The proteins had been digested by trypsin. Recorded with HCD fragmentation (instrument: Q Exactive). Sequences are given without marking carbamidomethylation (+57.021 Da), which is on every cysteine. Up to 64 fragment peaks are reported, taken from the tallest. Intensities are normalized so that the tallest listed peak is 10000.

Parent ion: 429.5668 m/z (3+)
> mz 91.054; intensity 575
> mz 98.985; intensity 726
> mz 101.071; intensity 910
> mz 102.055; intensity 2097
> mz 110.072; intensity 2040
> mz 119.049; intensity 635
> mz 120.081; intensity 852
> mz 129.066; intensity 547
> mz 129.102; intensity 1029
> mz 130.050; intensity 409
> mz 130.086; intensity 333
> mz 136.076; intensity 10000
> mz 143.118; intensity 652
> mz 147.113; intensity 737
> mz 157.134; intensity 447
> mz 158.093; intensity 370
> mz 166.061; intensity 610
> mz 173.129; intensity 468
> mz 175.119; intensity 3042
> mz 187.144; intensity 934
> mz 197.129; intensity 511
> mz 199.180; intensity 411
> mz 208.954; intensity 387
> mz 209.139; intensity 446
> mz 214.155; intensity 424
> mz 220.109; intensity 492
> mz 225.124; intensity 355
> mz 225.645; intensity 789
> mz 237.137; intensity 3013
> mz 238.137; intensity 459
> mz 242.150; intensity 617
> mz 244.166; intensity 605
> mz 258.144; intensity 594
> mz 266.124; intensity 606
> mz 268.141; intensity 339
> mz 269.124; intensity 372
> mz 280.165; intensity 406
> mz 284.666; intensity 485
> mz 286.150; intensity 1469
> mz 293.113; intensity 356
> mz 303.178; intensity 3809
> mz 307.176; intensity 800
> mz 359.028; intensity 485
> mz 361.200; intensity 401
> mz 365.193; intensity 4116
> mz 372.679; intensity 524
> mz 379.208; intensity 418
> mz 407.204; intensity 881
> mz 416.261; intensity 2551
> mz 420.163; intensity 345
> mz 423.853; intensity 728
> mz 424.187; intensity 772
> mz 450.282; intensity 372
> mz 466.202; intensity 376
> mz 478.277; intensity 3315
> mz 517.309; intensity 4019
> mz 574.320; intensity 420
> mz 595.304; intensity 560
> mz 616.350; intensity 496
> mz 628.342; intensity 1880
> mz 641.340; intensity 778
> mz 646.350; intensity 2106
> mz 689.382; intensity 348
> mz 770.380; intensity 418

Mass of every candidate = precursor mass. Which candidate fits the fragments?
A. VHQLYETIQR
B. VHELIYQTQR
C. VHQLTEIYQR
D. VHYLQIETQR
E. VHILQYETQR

A

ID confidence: 99%
Assignments: imm(Q) at 101.07; imm(E) at 102.06; imm(H) at 110.07; imm(Y) at 136.08; y1-NH3 at 158.09; y1 at 175.12; a2 at 209.14; internal QL-CO at 214.16; b2 at 237.14; internal QL at 242.15; internal HQ at 266.12; y2-NH3 at 286.15; internal YE at 293.11; y2 at 303.18; b3 at 365.19; internal HQL at 379.21; y3 at 416.26; a4 at 450.28; b4 at 478.28; y4 at 517.31; y5-H2O at 628.34; b5 at 641.34; y5 at 646.35; b6 at 770.38